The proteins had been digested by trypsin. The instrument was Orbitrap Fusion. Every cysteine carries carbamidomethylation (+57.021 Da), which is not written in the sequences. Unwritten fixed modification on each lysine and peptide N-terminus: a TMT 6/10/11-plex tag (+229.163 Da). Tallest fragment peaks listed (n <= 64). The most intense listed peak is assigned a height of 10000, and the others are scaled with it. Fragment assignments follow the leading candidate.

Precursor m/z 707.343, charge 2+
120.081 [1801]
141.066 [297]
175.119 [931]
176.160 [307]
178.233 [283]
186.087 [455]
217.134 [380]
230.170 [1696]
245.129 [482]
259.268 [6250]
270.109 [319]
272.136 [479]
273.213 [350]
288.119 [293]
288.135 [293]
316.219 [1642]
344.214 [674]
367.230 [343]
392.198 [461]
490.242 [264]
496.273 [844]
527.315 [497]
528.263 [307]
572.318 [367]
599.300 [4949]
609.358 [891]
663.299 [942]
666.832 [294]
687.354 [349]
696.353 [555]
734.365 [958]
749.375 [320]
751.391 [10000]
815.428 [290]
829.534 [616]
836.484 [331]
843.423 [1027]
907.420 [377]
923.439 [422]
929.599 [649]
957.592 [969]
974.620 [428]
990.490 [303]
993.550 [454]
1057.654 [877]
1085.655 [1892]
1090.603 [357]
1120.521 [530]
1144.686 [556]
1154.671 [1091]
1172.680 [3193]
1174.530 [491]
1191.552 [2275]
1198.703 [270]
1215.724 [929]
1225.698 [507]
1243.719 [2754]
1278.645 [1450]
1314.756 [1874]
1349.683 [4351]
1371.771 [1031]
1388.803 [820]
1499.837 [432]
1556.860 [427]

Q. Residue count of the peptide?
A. Length: 10 residues.

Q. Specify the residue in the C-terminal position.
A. R = arginine.

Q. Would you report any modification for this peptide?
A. Yes, the peptide carries oxidation on M2.

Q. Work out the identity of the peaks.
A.
- 175.119: y1
- 751.391: y6
- 923.439: y8
- 344.214: b1
- 663.299: b4
- 907.420: b6
- 272.136: y2-NH3
- 490.242: y4-NH3
- 734.365: y6-NH3
- 599.300: b4-CH4SO
- 696.353: b5-CH4SO
- 843.423: b6-CH4SO
- 990.490: b7-CH4SO
- 316.219: a1
- 270.109: internal GDP
- 392.198: internal PFF
- 120.081: F immonium
- 230.170: intact tag

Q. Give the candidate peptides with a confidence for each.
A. NM(+15.99)GDPFFANR [confident]

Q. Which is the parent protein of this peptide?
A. Probable N-acetyl-alpha-D-glucosaminyl L-malate deacetylase 2 (bshB2, O31857), residues 46 to 55.

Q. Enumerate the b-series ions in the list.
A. b1, b4 and b6.

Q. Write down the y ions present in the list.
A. y1, y6 and y8.

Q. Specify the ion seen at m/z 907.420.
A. m/z 907.420: b6, the first 6 residues (NMGDPF), charge 1+.